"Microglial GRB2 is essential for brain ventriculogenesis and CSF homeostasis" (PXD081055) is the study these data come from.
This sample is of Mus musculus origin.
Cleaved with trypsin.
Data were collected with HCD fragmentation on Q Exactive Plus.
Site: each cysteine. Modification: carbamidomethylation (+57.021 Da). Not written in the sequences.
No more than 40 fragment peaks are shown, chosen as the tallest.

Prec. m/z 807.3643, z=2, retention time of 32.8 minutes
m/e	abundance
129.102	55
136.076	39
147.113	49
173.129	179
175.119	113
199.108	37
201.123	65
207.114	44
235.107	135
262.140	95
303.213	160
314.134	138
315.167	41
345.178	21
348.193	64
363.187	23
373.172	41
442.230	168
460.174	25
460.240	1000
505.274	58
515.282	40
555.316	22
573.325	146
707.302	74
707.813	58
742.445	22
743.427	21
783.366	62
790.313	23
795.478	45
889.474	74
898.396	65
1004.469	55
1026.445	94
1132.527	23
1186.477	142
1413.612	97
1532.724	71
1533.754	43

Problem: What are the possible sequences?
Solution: {"TVGGICQDYDSDKR": "very strong"}

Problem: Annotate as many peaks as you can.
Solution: imm(Y) (136.076), a2 (173.129), y1 (175.119), b2 (201.123), y2 (303.213), b4 (315.167), y4 (505.274), y12++ (707.302), y6 (783.366), y7 (898.396), y8 (1026.445), y9 (1186.477), y12 (1413.612)

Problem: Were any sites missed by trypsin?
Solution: Cleavage did not occur after K13; the total is 1.

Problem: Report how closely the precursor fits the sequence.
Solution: Error in ppm: -0.7 (calculated m/z 807.3648).